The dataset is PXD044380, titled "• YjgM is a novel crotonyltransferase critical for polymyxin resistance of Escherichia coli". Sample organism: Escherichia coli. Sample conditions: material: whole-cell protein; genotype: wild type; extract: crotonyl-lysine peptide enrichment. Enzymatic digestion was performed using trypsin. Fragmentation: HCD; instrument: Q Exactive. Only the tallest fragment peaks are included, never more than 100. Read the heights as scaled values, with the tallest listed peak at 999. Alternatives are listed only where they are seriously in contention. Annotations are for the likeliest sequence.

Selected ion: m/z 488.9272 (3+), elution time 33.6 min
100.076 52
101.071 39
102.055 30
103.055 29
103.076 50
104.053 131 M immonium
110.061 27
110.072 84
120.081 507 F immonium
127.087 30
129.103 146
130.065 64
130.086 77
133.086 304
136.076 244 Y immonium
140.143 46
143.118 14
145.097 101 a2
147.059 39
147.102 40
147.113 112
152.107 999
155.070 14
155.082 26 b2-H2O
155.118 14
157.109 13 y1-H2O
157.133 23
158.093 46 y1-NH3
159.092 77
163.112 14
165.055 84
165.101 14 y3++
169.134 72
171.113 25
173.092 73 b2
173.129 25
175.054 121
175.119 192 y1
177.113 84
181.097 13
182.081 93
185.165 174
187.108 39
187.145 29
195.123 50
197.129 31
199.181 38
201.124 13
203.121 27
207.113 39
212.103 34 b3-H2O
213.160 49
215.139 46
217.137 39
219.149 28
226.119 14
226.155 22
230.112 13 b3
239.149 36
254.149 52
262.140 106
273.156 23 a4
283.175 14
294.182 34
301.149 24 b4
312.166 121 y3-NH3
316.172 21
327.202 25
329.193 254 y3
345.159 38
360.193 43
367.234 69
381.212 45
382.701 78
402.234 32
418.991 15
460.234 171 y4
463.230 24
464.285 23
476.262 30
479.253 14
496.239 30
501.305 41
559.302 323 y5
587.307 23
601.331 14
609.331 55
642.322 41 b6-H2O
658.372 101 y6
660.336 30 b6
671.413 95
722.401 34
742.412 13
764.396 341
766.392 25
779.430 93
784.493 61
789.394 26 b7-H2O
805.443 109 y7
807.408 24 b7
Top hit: ATGAYK(+68.03)FVVMPGR [confident]
Theoretical neutral mass: 1463.7595 Da; Share of listed intensity explained: 35%; Bonds covered: 9 of 12; Species: Escherichia coli; Measured neutral mass: 1463.760 Da; Order not shown by the fragments: A1-T2, Y5-K6, P11-G12